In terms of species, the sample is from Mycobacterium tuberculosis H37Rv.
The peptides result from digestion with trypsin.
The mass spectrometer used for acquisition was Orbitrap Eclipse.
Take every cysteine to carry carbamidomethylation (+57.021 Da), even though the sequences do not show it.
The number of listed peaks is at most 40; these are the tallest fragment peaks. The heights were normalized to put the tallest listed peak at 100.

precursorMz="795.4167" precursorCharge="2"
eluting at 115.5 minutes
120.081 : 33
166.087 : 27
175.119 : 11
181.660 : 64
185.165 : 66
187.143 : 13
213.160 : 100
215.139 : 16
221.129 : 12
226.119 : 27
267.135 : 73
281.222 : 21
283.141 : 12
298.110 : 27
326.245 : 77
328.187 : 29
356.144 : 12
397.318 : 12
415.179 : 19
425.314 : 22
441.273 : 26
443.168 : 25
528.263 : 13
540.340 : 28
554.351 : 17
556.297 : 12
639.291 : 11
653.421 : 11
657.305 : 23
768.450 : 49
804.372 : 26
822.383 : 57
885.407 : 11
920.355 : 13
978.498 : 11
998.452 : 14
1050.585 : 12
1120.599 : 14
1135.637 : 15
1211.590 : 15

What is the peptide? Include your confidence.
VLLVDLDPQGCLTF
Assignment confidence: firm

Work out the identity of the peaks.
166.087 (y1), 267.135 (y2), 822.383 (y7), 213.160 (b2), 326.245 (b3), 425.314 (b4), 540.340 (b5), 653.421 (b6), 768.450 (b7), 1050.585 (b10), 804.372 (y7-H2O), 185.165 (a2), 397.318 (a4), 187.143 (internal LT-CO), 215.139 (internal LT), 226.119 (internal PQ), 283.141 (internal PQG), 328.187 (internal LVD), 441.273 (internal LLVD), 443.168 (internal PQGC), 657.305 (internal PQGCLT), 120.081 (Imm-F)